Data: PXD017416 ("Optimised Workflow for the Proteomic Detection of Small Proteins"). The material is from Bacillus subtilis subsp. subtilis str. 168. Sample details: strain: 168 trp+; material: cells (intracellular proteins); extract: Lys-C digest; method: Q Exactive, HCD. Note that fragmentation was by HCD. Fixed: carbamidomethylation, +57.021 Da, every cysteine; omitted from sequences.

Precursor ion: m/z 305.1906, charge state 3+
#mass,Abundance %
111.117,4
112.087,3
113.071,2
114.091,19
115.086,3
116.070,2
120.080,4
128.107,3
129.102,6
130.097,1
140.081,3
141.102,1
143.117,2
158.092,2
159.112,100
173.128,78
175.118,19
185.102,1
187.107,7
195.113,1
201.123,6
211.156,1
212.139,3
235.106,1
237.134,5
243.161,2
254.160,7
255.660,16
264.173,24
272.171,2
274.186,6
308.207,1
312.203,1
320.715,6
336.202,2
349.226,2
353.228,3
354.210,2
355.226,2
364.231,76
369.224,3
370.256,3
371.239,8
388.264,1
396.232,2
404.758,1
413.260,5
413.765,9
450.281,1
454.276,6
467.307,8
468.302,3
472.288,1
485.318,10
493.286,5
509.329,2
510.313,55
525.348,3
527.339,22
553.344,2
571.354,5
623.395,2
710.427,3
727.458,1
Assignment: SVSLPRVR
ID confidence: 0.99
Modifications: none; Molecular formula: C39H72N14O11; Share of listed intensity explained: 78%; Backbone bonds with an ion: 6 of 7; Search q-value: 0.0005; From protein: Large ribosomal subunit protein uL5 (rplE, P12877); Residues: 105-112; Termini: one end was not made by the enzyme; Order taken from the database: P5-R6
Fragment matches: 175.118 is y_1; 274.186 is y_2; 527.339 is y_4; 264.173 is y_4^2+; 320.715 is y_5^2+; 727.458 is y_6; 364.231 is y_6^2+; 413.765 is y_7^2+; 187.107 is b_2; 158.092 is y_1-NH3; 413.260 is y_3-NH3; 509.329 is y_4-H2O; 510.313 is y_4-NH3; 255.660 is y_4-NH3^2+; 623.395 is y_5-NH3; 312.203 is y_5-NH3^2+; 710.427 is y_6-NH3; 355.226 is y_6-H2O^2+; 404.758 is y_7-H2O^2+; 159.112 is a_2; 173.128 is int. SL-CO; 201.123 is int. SL; 254.160 is int. PR; 353.228 is int. PRV; 454.276 is int. SLPR; 112.087 is imm(R-NH3)